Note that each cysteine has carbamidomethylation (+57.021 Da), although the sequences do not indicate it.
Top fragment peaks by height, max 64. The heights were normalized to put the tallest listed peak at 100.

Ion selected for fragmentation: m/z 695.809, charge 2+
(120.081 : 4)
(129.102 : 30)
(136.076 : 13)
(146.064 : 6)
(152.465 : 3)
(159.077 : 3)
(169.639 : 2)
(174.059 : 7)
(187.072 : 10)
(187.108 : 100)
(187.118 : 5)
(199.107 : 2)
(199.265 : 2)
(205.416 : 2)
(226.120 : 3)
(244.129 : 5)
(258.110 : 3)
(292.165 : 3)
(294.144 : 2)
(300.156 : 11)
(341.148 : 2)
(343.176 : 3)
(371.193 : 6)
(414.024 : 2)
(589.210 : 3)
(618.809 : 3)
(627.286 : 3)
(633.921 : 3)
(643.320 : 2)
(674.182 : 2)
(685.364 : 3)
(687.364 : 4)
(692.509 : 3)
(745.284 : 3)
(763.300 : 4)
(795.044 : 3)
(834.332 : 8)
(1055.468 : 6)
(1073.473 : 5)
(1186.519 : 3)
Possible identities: {"DALAAGDKDESMPA": "90%"}
Formula: C56H91N15O24S
Calculated monoisotopic mass: 1389.6082 Da
Share of listed intensity explained: 51%
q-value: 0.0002
Measured neutral mass: 1389.603 Da
Residues the ladder does not order: D1-A2, A5-S11, P13-A14
Assignments: 187.108 y2; 187.072 b2; 300.156 b3; 371.193 b4; 1073.473 b11; 1055.468 b11-18; 159.077 a2; 244.129 internal-DK

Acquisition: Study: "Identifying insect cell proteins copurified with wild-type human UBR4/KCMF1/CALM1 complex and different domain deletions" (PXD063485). Species: Trichoplusia ni. Sample conditions: strain: High Five cells; material: purified recombinant human UBR4/KCMF1/CALM1 complex with copurified insect proteins; extract: HisTrap affinity and size-exclusion purification. Proteolytic enzyme: Asp-N. Fragmentation by HCD; spectra measured on Orbitrap Exploris 480.